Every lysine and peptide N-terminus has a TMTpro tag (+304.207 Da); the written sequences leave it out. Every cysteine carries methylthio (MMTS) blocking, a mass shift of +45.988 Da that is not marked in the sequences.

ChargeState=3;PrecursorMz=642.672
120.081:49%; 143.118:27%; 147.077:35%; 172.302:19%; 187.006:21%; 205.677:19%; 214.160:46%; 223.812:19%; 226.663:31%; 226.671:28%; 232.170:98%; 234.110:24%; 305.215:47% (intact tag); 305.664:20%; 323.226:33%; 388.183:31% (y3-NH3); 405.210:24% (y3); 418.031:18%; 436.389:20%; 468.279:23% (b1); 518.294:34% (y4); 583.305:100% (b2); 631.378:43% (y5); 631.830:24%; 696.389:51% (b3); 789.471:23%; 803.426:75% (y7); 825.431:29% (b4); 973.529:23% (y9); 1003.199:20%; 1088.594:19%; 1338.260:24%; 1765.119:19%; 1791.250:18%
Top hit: YDLEQGLGDLLTER, 99%
PTMs: only the fixed ones
Chemical formula: C78[13C]7H137N19[15N]2O29
Matched intensity: 42%
Backbone bonds with an ion: 9 of 13
Protein: E3 ubiquitin-protein ligase BRE1A (RNF20, Q5VTR2)
Precursor neutral mass: 1924.994 Da
Stretches of unproven order: G6-L7, G8-D9, T12-R14

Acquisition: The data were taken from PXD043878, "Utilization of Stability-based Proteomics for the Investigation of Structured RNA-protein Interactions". Sample from Homo sapiens. Conditions of this sample: strain: LNCaP; material: nuclear lysate. Digested with trypsin. Run on Orbitrap Exploris 480, fragmented with HCD.